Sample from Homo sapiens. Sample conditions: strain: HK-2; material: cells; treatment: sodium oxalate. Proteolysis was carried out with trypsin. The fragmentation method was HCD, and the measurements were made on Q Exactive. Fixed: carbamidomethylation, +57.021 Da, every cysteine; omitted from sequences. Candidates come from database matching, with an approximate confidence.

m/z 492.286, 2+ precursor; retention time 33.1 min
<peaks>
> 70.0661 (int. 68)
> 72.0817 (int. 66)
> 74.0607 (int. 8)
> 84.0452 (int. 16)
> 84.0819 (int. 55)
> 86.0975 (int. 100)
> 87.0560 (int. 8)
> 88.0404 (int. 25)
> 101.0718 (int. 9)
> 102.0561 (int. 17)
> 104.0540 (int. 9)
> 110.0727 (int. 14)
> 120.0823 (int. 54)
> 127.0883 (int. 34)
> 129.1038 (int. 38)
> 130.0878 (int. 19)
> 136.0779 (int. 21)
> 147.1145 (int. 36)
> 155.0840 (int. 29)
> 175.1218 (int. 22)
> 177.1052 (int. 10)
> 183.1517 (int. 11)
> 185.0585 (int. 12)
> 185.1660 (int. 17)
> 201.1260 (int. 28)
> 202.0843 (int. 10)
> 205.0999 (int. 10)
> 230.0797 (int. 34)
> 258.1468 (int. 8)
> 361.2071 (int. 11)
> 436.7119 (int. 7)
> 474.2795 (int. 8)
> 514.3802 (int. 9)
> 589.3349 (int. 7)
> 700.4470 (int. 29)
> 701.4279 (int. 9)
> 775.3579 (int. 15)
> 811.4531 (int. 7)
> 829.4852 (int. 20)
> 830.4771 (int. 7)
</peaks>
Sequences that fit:
1) GPEGELLIR (moderate, 65%)
Marked peaks: 70.07 imm(P); 84.05 imm(E-H2O); 86.10 imm(L/I); 102.06 imm(E); 127.09 a2; 155.08 b2; 175.12 y1; 514.38 y4; 700.45 y6; 829.49 y7